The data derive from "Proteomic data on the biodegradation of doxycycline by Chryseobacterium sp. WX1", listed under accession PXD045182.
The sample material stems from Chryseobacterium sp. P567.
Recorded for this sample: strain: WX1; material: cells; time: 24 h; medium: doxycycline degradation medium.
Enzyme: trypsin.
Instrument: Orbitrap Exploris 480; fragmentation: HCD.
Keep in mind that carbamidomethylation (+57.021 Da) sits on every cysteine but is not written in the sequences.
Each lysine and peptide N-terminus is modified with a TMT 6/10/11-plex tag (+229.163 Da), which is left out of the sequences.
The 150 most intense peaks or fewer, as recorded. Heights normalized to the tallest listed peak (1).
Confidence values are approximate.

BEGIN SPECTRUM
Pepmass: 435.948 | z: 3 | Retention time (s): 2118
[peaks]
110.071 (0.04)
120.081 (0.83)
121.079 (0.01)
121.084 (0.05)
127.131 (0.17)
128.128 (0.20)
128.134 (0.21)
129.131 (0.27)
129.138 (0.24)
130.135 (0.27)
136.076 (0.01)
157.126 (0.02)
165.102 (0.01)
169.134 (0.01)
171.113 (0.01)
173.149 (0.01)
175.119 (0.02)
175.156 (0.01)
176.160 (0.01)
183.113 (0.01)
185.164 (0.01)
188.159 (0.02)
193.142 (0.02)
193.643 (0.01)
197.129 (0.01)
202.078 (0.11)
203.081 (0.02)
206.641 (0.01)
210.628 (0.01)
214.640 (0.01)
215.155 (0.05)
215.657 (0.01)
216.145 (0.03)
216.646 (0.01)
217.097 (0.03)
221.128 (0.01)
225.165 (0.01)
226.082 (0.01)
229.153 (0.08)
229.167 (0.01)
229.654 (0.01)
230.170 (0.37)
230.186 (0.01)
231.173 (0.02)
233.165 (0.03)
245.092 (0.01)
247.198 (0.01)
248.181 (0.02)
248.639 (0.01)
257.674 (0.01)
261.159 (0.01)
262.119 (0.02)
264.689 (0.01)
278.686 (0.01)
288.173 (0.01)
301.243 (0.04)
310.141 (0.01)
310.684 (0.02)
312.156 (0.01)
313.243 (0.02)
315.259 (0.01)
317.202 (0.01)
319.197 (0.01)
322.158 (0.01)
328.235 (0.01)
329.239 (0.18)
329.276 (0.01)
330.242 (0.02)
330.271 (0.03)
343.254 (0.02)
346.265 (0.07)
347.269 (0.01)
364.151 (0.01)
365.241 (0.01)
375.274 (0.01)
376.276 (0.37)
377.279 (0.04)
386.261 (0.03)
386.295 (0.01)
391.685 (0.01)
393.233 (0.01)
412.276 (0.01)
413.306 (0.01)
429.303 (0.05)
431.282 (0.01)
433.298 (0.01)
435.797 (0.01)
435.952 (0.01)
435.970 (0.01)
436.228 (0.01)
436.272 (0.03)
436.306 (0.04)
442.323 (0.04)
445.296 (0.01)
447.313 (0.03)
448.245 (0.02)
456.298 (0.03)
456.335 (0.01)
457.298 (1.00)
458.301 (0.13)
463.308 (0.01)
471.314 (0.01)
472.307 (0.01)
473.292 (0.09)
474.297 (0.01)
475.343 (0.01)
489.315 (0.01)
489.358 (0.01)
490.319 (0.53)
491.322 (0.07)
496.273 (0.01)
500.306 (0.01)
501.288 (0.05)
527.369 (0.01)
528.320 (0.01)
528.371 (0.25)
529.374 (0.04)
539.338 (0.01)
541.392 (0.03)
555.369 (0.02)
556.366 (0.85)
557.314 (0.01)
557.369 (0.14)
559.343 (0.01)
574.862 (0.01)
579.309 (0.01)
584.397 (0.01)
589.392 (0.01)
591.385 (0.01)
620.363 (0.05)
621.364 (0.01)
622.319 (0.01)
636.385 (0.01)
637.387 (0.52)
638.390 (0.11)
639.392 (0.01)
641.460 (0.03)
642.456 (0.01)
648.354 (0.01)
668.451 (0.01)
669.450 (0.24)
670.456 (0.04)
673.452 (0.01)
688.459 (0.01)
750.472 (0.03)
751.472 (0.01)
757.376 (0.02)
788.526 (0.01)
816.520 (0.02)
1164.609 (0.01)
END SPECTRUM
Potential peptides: {"VQVLFNK": "99%"}
Mods: only the fixed ones
Formula: C56[13C]8H106N12[15N]2O14
Explained intensity: 83%
Peak assignments: y1 at 376.276; y2 at 490.319; y3 at 637.387; y3(2+) at 319.197; y4 at 750.472; b1 at 329.239; b2 at 457.298; b3 at 556.366; b4 at 669.450; b5 at 816.520; y2-H2O at 472.307; y2-NH3 at 473.292; y3-NH3 at 620.363; y3-NH3(2+) at 310.684; b3-NH3 at 539.338; a1 at 301.243; a2 at 429.303; a3 at 528.371; a4 at 641.460; a5 at 788.526; p(3+) at 435.952; int(LF-CO) at 233.165; int(LF) at 261.159; int(FN) at 262.119; Imm-F at 120.081; tag ion at 230.170; reporter ion at 127.131; reporter ion at 128.128; reporter ion at 128.134; reporter ion at 129.131; reporter ion at 129.138; reporter ion at 130.135; Imm-F M+1 at 121.084; tag ion M+1 at 231.173; b1 M+1 at 330.242; y1 M+1 at 377.279; b2 M+1 at 458.301; y2-NH3 M+1 at 474.297; y2 M+1 at 491.322; a3 M+1 at 529.374; b3 M+1 at 557.369; y3-NH3 M+1 at 621.364; y3 M+1 at 638.390; y3 M+2 at 639.392; b4 M+1 at 670.456; y4 M+1 at 751.472